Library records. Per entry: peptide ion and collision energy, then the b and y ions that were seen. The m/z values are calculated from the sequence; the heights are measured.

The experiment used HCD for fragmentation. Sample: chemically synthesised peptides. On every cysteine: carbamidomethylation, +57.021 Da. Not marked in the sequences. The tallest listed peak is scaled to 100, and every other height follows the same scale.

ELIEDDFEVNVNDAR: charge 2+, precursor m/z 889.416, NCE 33
(175.119 44) y_1 | (243.134 100) b_2 | (246.156 46) y_2 | (356.218 9) b_3 |
(475.226 23) y_4 | (574.294 10) y_5 | (688.337 55) y_6 | (787.406 51) y_7 |
(916.448 44) y_8 | (1063.517 45) y_9 | (1090.494 15) b_9 | (1178.544 35) y_10 |
(1293.571 57) y_11 | (1422.613 51) y_12

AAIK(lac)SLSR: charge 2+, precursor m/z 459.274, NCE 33
(143.081 15) b_2 | (175.119 14) y_1 | (256.166 3) b_3 | (262.151 8) y_2 |
(272.160 1) b_5^2 | (331.695 8) y_5^2 | (375.235 9) y_3 | (388.237 11) y_6^2 |
(423.756 2) y_7^2 | (456.282 1) b_4 | (462.267 82) y_4 | (662.383 100) y_5 |
(775.467 49) y_6 | (846.504 5) y_7

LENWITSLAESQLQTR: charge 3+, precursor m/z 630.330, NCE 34
(175.119 62) y_1 | (243.134 23) b_2 | (259.158 2) y_4^2 | (276.167 28) y_2 |
(357.177 22) b_3 | (404.225 46) y_3 | (517.309 71) y_4 | (543.256 19) b_4 |
(645.368 36) y_5 | (656.340 12) b_5 | (732.400 100) y_6 | (757.388 2) b_6 |
(844.420 17) b_7 | (861.442 77) y_7 | (932.480 68) y_8 | (957.504 4) b_8 |
(1028.541 5) b_9 | (1045.564 9) y_9 | (1132.596 8) y_10 | (1233.643 15) y_11 |
(1346.727 2) y_12

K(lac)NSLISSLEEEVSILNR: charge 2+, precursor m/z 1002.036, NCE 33
(175.119 24) y_1 | (289.162 8) y_2 | (315.166 51) b_2 | (402.198 46) b_3 |
(402.246 15) y_3 | (515.282 16) b_4 | (515.330 4) y_4 | (602.362 22) y_5 |
(628.366 5) b_5 | (701.430 10) y_6 | (830.473 16) y_7 | (959.516 21) y_8 |
(1088.558 32) y_9 | (1201.642 24) y_10 | (1288.674 32) y_11 | (1375.706 100) y_12 |
(1488.790 39) y_13 | (1601.875 6) y_14 | (1688.906 10) y_15

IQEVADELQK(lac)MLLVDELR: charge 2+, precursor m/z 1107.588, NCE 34
(175.119 42) y_1 | (242.150 97) b_2 | (288.203 40) y_2 | (371.193 100) b_3 |
(417.246 72) y_3 | (470.261 16) b_4 | (532.273 66) y_4 | (541.298 4) b_5 |
(631.341 47) y_5 | (656.325 8) b_6 | (744.425 59) y_6 | (785.368 10) b_7 |
(857.509 55) y_7 | (898.452 5) b_8 | (988.550 84) y_8 | (1026.510 3) b_9 |
(1188.666 76) y_9 | (1226.626 7) b_10 | (1316.724 73) y_10 | (1357.667 3) b_11 |
(1429.808 61) y_11 | (1558.851 41) y_12 | (1673.878 50) y_13 | (1744.915 62) y_14 |
(1843.983 19) y_15 | (1973.026 15) y_16

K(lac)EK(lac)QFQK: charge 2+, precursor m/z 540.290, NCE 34
(147.113 65) y_1 | (275.171 23) y_2 | (329.674 4) b_4^2 | (330.166 41) b_2 |
(403.208 2) b_5^2 | (422.240 48) y_3 | (530.282 52) b_3 | (550.298 25) y_4 |
(658.341 34) b_4 | (750.414 100) y_5 | (805.409 15) b_5 | (879.457 73) y_6 |
(933.468 2) b_6

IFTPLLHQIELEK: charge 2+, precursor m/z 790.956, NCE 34
(147.113 55) y_1 | (261.160 100) b_2 | (276.155 18) y_2 | (362.207 18) b_3 |
(389.239 22) y_3 | (448.745 16) y_7^2 | (505.287 11) y_8^2 | (518.282 14) y_4 |
(561.830 9) y_9^2 | (610.356 86) y_10^2 | (631.366 23) y_5 | (660.880 27) y_11^2 |
(734.414 16) y_12^2 | (759.425 31) y_6 | (896.484 89) y_7 | (950.546 9) b_8 |
(1009.568 51) y_8 | (1063.630 4) b_9 | (1122.652 22) y_9 | (1192.672 13) b_10 |
(1219.704 95) y_10 | (1320.752 24) y_11 | (1467.821 5) y_12

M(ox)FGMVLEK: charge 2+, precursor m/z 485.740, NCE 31
(147.113 100) y_1 | (276.155 36) y_2 | (295.111 19) b_2 | (310.178 3) y_5^2 |
(352.133 25) b_3 | (389.239 54) y_3 | (488.308 41) y_4 | (582.241 11) b_5 |
(619.348 24) y_5 | (676.370 91) y_6 | (695.326 2) b_6 | (823.438 32) y_7

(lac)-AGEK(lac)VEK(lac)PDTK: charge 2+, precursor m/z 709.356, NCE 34
(144.066 6) b_1 | (147.113 11) y_1 | (201.087 12) b_2 | (248.160 39) y_2 |
(330.130 29) b_3 | (363.187 5) y_3 | (460.240 100) y_4 | (530.246 34) b_4 |
(544.795 4) y_8^2 | (629.314 7) b_5 | (660.356 30) y_5 | (789.399 42) y_6 |
(888.467 50) y_7 | (1088.583 15) y_8

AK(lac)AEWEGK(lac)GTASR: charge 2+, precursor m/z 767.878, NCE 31
(175.119 48) y_1 | (262.151 8) y_2 | (272.160 100) b_2 | (333.188 4) y_3 |
(343.198 48) b_3 | (394.185 7) b_6^2 | (472.240 20) b_4 | (491.257 39) y_5 |
(532.262 1) y_9^2 | (632.302 4) y_11^2 | (637.307 5) b_11^2 | (658.320 5) b_5 |
(691.373 5) y_6 | (748.395 48) y_7 | (787.362 2) b_6 | (877.437 40) y_8 |
(1044.500 1) b_8 | (1063.517 54) y_9 | (1192.559 40) y_10 | (1202.569 1) b_10 |
(1263.596 86) y_11 | (1463.713 5) y_12

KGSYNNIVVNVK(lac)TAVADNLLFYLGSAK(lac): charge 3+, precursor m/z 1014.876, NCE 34
(219.134 100) y_1 | (290.171 51) y_2 | (377.203 23) y_3 | (777.414 2) y_14^2 |
(876.457 19) b_8 | (975.526 26) b_9 | (977.530 3) y_17^2 | (1730.944 3) b_16

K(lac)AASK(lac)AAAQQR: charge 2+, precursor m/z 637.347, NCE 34
(175.119 73) y_1 | (272.160 80) b_2 | (303.178 21) y_2 | (343.198 92) b_3 |
(430.230 16) b_4 | (431.236 43) y_3 | (502.273 39) y_4 | (573.310 65) y_5 |
(644.347 100) y_6 | (844.464 31) y_7 | (931.496 54) y_8 | (1002.533 70) y_9 |
(1073.570 19) y_10

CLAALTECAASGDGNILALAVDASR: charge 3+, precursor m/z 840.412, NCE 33
(175.119 100) y_1 | (274.122 14) b_2 | (333.188 21) y_3 | (416.196 12) b_4 |
(448.215 14) y_4 | (547.283 15) y_5 | (618.321 39) y_6 | (731.405 18) y_7 |
(802.442 34) y_8 | (915.526 33) y_9